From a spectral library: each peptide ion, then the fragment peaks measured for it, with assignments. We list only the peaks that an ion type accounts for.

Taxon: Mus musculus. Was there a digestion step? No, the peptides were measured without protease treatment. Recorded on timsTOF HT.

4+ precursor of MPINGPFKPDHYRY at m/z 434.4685
373.226 [6] internal PFK, 382.209 [7] internal PING, 401.707 [4] y13^4, 401.954 [5] y13^4 iso1
401.962 [5] y13^4 iso1, 408.213 [4] y9^3, 416.696 [4] y6-H2O^2, 425.693 [16] y6^2
427.208 [4] y10^3, 481.234 [5] y7-NH3^2, 501.245 [14] y3, 563.287 [5] y8^2
611.807 [11] y9^2, 612.308 [15] y9^2 iso1, 621.280 [5] y4-NH3, 638.303 [30] y4
640.309 [11] y10^2, 688.330 [11] y11-H2O^2, 688.818 [9] y11-NH3^2, 689.324 [10] y11-NH3^2 iso1
697.333 [19] y11^2, 753.878 [19] y12^2, 832.376 [6] y6-H2O, 833.350 [6] y6-NH3
850.384 [100] y6, 978.483 [4] y7
Estimated confidence: 0.99